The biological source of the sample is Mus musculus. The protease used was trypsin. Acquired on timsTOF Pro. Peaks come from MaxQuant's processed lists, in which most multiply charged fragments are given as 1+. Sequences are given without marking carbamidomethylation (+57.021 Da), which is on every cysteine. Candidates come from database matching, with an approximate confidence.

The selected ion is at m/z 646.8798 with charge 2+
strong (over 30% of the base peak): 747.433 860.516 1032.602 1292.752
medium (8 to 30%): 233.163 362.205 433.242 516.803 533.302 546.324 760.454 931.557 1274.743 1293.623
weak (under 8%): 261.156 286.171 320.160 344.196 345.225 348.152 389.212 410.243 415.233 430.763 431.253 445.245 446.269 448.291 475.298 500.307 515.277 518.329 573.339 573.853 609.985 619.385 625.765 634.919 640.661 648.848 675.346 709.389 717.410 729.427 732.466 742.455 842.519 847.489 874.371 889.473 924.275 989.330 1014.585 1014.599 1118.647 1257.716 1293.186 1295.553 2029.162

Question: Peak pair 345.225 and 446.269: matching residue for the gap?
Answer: The peaks are 101.044 apart, matching threonine (T) with residue mass 101.048.

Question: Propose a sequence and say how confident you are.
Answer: {"FITALK(+86.04)STGLR": "90%"}

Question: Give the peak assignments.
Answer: precursor at 1292.752; y9 at 1032.602; y6 at 747.433; y7 at 860.516; y8 at 931.557; y5 at 533.302; b4 at 433.242; a2 at 233.163; y9²⁺ at 516.803; b5 at 546.324; b3 at 362.205; b6 at 760.454; b2 at 261.156; b6-H2O at 742.455; y3 at 345.225; b4-H2O at 415.233; int(TALK(+86.04)) at 500.307; y4 at 446.269; y10²⁺ at 573.339; a5 at 518.329; y9-H2O at 1014.599; a6 at 732.466; y7²⁺ at 430.763; b7 at 847.489; b10 at 1118.647; b3-H2O at 344.196; y6-H2O at 729.427; y7-H2O at 842.519